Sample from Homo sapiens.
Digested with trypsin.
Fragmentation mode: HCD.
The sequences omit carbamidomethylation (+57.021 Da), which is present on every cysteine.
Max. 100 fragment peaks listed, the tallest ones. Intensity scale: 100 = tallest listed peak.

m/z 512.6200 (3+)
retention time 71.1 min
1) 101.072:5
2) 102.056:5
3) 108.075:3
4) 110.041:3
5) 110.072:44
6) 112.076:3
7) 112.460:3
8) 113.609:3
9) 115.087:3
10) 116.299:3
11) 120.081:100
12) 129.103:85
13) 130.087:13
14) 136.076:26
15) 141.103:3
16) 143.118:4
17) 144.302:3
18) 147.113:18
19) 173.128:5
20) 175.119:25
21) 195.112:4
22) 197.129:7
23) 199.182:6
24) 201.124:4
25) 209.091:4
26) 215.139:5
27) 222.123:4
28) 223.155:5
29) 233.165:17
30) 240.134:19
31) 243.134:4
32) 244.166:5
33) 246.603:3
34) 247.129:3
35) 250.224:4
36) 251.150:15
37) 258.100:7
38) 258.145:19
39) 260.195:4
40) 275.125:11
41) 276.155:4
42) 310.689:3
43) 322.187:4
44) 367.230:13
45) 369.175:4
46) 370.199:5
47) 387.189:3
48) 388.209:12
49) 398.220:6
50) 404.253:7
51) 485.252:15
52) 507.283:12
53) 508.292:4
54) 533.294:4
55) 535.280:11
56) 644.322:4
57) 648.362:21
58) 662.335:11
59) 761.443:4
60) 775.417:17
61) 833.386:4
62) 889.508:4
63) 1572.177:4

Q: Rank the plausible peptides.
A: FLHHLIIEEKEK
ID confidence: very likely

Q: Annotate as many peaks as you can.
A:
Imm-E	102.056
Imm-H	110.072
Imm-F	120.081
y(1)-H2O	129.103
y(1)-NH3	130.087
y(1)	147.113
int IE-CO	215.139
int LH-CO	223.155
a(2)	233.165
int IE	243.134
int HH-CO	247.129
int LH	251.150
y(2)-H2O	258.145
int HH	275.125
y(2)	276.155
int EEK-H2O	369.175
int EEK	387.189
y(6) 2+	388.209
b(3)	398.220
y(3)	404.253
a(4)	507.283
y(4)	533.294
b(4)	535.280
y(5)-H2O	644.322
b(5)	648.362
y(5)	662.335
b(6)	761.443
y(6)	775.417

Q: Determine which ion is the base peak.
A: You are looking at Imm-F at m/z 120.081, which corresponds to the immonium ion of phenylalanine.

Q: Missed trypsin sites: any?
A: n = 1; after K10.

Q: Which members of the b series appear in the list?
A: b3, b4, b5 and b6.